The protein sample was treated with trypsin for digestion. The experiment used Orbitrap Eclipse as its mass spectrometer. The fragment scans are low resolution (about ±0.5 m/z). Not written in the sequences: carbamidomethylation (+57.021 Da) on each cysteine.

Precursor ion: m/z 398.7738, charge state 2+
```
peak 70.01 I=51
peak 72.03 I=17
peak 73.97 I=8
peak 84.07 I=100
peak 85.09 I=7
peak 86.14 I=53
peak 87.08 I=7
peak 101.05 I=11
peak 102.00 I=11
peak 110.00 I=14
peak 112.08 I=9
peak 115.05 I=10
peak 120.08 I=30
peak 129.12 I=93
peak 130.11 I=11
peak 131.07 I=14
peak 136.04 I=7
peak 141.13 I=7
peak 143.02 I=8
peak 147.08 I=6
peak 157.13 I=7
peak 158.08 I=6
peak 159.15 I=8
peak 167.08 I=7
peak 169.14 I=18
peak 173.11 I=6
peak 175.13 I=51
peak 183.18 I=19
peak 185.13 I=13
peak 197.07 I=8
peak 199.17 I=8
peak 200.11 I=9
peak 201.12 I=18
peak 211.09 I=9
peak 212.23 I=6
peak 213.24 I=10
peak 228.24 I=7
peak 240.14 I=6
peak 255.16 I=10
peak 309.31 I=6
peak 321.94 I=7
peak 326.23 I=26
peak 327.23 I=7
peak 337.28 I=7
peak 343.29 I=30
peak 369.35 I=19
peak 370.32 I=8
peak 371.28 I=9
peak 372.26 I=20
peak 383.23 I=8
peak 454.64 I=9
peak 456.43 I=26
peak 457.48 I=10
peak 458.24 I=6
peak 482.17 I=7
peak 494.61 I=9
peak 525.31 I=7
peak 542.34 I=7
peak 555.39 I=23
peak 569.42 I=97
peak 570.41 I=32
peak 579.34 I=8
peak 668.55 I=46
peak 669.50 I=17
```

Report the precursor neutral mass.
Neutral mass = 2 × (m/z − 1.00728) = 795.533 Da.

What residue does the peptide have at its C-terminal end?
Residue: arginine (R).

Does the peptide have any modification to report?
No.

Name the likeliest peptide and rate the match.
KVIIPAR
Confidence in the match: secure

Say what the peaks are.
  175.13 y1
  343.29 y3
  456.43 y4
  569.42 y5
  668.55 y6
  157.13 y1-H2O
  326.23 y3-NH3
  70.01 imm P
  72.03 imm V
  86.14 imm L/I
  457.48 y4 13C
  570.41 y5 13C
  669.50 y6 13C

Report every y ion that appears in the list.
y1, y3, y4, y5 and y6.